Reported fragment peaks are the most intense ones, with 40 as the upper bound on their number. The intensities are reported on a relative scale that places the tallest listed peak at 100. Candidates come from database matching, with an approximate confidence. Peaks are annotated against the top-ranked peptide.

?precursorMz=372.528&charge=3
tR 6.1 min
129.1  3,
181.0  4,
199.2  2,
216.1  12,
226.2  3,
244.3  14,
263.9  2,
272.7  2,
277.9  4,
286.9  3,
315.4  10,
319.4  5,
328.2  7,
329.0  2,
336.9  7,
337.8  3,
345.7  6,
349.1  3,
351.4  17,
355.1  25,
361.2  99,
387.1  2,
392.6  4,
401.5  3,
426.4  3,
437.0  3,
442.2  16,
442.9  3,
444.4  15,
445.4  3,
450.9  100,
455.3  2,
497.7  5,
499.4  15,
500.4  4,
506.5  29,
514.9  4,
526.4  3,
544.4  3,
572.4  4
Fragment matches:
ion	m/z
y2	244.3
y3	315.4
y4	444.4
y5	572.4
y5 2+	286.9
y6 2+	351.4
y8 2+	450.9
y9 2+	514.9
b2	216.1
b5	544.4
b6 2+	336.9
y2-H2O	226.2
y4-H2O	426.4
b5-H2O	526.4
y4 isotope	445.4
ID: SQKAEQEAPK - high, 99%
Bonds covered: 7 of 9 | Protein match: NAD(P) transhydrogenase, mitochondrial (CGI_10012611, K1QU53) | Order not fixed by the main ion series: K3-A4, P9-K10

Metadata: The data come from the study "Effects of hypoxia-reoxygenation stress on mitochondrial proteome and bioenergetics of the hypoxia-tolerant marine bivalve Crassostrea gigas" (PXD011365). Origin (species): Magallana gigas. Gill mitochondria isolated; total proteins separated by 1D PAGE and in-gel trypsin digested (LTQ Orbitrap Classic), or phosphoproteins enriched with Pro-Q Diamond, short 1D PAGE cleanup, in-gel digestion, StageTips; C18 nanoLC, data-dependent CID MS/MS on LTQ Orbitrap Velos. Experimental condition: material: gill mitochondria. Enzymatic digestion was performed using trypsin. Ions fragmented via CID. Low-resolution MS/MS; allow 0.5 m/z on fragment masses.